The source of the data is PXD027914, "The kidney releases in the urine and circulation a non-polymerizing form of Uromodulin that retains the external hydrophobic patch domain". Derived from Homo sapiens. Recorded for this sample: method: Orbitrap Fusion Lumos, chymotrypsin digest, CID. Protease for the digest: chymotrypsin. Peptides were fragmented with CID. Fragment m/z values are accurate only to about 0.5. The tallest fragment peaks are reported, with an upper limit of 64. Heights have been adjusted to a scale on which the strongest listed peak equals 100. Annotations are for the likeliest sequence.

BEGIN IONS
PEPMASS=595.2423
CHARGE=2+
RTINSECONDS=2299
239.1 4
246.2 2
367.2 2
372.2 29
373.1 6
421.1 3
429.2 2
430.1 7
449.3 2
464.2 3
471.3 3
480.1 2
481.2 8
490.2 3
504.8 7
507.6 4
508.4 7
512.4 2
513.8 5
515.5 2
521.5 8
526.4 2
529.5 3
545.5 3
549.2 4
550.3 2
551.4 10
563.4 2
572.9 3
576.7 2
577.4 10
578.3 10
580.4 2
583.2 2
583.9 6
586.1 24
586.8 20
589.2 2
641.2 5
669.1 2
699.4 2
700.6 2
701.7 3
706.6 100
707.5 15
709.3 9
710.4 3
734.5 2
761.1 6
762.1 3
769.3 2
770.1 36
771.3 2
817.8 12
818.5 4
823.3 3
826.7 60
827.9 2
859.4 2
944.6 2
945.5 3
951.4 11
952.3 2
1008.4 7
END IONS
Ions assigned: 586.1 -> prec-H2O++ | 951.4 -> b7 | 709.3 -> b5 | 481.2 -> y4 | 1008.4 -> b8 | 641.2 -> y5 | 549.2 -> b4 | 239.1 -> y2 | 823.3 -> b6 | 421.1 -> b3 | 710.4 -> b5 M+1 | 464.2 -> y4-NH3 | 769.3 -> y6 | 952.3 -> b7 M+1 | 367.2 -> y3 | 550.3 -> b4 M+1
Leading candidate: FIC[+57.0215]QC[+57.0215]NQGY (very high)
Modifications: carbamidomethylation on C3 and carbamidomethylation on C5
Elemental formula: C50H72N14O16S2
Calculated mass: 1188.4692 Da
Backbone bonds with an ion: 6 of 8
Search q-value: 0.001
Source protein: EGF-containing fibulin-like extracellular matrix protein 1 (EFEMP1, Q12805)
Organism: Homo sapiens
Specificity: one end was not made by the enzyme
Stretches of unproven order: F1-C3